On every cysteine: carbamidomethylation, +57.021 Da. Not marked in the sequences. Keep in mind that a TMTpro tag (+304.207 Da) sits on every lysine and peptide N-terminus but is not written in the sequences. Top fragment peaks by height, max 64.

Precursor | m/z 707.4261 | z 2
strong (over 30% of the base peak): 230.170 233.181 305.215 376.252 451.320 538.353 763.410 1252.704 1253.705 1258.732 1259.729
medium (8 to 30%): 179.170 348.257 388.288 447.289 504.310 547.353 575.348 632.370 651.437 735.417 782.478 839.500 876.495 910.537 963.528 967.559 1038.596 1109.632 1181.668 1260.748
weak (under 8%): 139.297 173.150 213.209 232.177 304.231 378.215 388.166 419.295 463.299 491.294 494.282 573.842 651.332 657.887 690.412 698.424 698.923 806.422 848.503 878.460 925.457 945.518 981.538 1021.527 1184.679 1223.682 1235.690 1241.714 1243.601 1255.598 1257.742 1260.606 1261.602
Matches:
* AAGAGMISK, probability 0.99
Modified residues: only the fixed ones | Error: +4.9 ppm | Intensity explained: 53% | Bond coverage: 8 of 8 | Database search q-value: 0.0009 | Protein: 60S ribosomal export protein NMD3 (NMD3, Q96D46) | Residues: 330-338 | Observed mass: 1412.838 Da
Peak labels: 376.252 -> b1; 538.353 -> y2; 763.410 -> b6; 451.320 -> y1; 305.215 -> intact tag; 1038.596 -> y8; 876.495 -> b7; 447.289 -> b2; 632.370 -> b5; 348.257 -> a1; 651.437 -> y3; 839.500 -> y5; 575.348 -> b4; 967.559 -> y7; 504.310 -> b3; 963.528 -> b8; 735.417 -> a6; 782.478 -> y4; 547.353 -> a4; 910.537 -> y6; 848.503 -> a7; 419.295 -> a2; 698.923 -> prec-H2O^2 M+1; 698.424 -> prec-H2O^2; 945.518 -> b8-H2O

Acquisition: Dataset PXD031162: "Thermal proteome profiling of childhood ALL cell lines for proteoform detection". Organism: Homo sapiens. The sample: material: cells; health: childhood B cell precursor acute lymphoblastic leukemia; extract: soluble protein after heat treatment; fraction: 56. Protease: trypsin. Instrument: Q Exactive HF, HCD.